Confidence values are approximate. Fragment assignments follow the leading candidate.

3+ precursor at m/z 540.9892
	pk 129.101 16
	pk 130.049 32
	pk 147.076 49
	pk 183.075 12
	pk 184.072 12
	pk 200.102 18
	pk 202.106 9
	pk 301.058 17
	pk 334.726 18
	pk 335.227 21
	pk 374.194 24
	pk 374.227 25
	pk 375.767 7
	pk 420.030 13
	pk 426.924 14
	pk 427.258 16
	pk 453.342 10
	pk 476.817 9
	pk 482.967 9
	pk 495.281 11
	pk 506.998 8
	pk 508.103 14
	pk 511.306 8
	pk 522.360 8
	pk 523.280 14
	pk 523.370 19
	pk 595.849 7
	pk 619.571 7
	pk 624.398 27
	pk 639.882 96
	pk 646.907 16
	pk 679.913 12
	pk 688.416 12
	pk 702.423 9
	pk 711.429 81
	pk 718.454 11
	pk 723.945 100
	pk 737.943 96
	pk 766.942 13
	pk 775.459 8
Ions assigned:
m/z 147.076: y1
m/z 646.907: y11++
m/z 775.459: y13++
m/z 200.102: b2
m/z 639.882: b11++
m/z 737.943: b13++
m/z 130.049: y1-NH3
m/z 702.423: y12-H2O++
m/z 766.942: y13-NH3++
m/z 183.075: b2-NH3
Peptide candidates:
#1 AQELLRVLRAQPVQ (99%)
Elemental formula: C71H125N23O20 | Share of listed intensity explained: 38% | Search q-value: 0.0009 | Species: Homo sapiens | Precursor neutral mass: 1619.946 Da

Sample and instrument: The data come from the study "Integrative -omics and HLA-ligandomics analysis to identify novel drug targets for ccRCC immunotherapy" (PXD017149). Sample from Homo sapiens. Recorded for this sample: material: tumor tissue; clinical group: clear cell renal cell carcinoma; extract: HLA class II peptides (Tü39 and L243 immunoprecipitation). A protease was not used on the sample before the peptides were measured. Fragmentation was carried out by HCD, with LTQ Orbitrap as the instrument.